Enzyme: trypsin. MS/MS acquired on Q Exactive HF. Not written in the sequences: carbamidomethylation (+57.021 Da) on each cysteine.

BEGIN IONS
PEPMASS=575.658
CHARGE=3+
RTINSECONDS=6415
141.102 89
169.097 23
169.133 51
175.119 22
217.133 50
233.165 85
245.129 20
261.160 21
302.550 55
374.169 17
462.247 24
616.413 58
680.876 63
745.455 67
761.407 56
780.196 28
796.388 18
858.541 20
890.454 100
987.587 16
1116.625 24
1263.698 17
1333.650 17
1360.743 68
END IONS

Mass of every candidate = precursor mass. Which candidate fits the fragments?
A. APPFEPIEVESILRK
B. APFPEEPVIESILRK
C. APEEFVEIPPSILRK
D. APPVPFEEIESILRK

The answer is APPVPFEEIESILRK, option D. b and y ions matched: 3 for A, 4 for B, 2 for C and 9 for D.

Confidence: 99%
Fragment matches: a2 141.102; b2 169.097; int PF-CO 217.133; int PF 245.129; int PFE 374.169; y5 616.413; y11++ 680.876; y6 745.455; y7 858.541; y8 987.587; y9 1116.625; y10 1263.698; y11 1360.743